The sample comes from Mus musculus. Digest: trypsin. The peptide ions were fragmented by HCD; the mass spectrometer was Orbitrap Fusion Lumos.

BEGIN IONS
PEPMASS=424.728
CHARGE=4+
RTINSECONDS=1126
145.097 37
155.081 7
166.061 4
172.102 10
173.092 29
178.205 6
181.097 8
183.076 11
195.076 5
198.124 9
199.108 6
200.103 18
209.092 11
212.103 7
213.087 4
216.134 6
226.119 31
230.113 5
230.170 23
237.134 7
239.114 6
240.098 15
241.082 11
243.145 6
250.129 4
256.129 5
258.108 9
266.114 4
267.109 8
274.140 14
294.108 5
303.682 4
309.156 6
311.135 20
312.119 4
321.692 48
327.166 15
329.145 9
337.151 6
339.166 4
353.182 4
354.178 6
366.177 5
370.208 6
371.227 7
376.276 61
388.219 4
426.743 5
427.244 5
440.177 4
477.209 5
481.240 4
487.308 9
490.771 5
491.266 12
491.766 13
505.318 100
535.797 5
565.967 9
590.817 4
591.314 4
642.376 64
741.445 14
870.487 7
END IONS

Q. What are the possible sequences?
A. TATPQQAQEVHEK(+229.16) [0.99]

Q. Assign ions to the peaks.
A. 145.10 -> a2 | 155.08 -> b2-H2O | 173.09 -> b2 | 181.10 -> int. TP-H2O | 198.12 -> int. PQ-CO | 199.11 -> int. TP | 200.10 -> int. QA | 226.12 -> int. PQ | 230.11 -> int. QE-CO | 230.17 -> intact tag | 237.13 -> int. VH | 239.11 -> int. HE-CO | 240.10 -> int. QE-H2O | 256.13 -> b3-H2O | 258.11 -> int. QE | 267.11 -> int. HE | 274.14 -> b3 | 309.16 -> int. TPQ-H2O | 311.14 -> int. AQE-H2O | 321.69 -> y3²⁺ | 327.17 -> int. TPQ | 329.15 -> int. AQE | 353.18 -> b4-H2O | 354.18 -> int. PQQ | 366.18 -> int. EVH | 371.23 -> y4²⁺ | 376.28 -> y1 | 426.74 -> y5-H2O²⁺ | 481.24 -> b5-H2O | 487.31 -> y2-H2O | 490.77 -> y6-H2O²⁺ | 491.27 -> y6-NH3²⁺ | 491.77 -> y6-NH3²⁺ isotope | 505.32 -> y2 | 565.97 -> p³⁺ | 590.82 -> y8-NH3²⁺ | 591.31 -> y8-NH3²⁺ isotope | 642.38 -> y3 | 741.45 -> y4 | 870.49 -> y5

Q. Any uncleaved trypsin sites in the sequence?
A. No site was missed.